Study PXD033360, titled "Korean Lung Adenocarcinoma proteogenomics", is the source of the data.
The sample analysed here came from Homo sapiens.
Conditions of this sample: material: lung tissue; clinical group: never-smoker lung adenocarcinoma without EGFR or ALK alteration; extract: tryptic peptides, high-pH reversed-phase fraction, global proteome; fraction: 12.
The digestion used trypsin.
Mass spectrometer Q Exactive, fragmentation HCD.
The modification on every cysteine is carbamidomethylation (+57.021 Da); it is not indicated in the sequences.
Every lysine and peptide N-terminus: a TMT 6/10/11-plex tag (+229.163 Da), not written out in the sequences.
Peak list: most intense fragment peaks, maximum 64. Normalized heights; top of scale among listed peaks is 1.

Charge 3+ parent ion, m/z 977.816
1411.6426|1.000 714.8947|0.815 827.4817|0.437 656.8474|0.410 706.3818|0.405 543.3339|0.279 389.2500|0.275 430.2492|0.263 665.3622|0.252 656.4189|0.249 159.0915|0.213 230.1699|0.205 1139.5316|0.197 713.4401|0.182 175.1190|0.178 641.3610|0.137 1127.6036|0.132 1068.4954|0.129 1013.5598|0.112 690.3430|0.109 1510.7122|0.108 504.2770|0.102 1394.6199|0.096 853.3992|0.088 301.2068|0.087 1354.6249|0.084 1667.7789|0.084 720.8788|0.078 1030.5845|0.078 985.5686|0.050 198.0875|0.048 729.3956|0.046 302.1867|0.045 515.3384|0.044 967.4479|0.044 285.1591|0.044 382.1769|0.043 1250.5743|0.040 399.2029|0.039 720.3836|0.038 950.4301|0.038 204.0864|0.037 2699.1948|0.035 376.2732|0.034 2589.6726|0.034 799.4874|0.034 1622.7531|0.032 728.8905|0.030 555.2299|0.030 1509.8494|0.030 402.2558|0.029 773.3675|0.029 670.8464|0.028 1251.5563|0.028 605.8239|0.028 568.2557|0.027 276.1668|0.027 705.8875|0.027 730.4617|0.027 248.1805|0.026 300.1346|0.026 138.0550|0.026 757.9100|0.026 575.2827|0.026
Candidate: AEILGNWNM(ox)FVGSQATNYGEDLTR (0.90)
Chemical formula: C125[13C]4H196N33[15N]O42S
Matched intensity: 60%
Precursor neutral mass: 2930.426 Da
Order not shown by the fragments: M9-F10, S13-Q14, G19-E20
Interpreted peaks: y1 175.1190 | y2 276.1668 | y3 389.2500 | y4 504.2770 | y6 690.3430 | y7 853.3992 | y8 967.4479 | y9 1068.4954 | y10 1139.5316 | y12 1354.6249 | y13 1411.6426 | y14 1510.7122 | b1 301.2068 | b2 430.2492 | b3 543.3339 | b4 656.4189 | b5 713.4401 | b6 827.4817 | b7 1013.5598 | b8 1127.6036 | y11-NH3 1250.5743 | y13-NH3 1394.6199 | a2 402.2558 | a3 515.3384 | a6 799.4874 | a7 985.5686 | Imm-W 159.0915 | cleaved tag 230.1699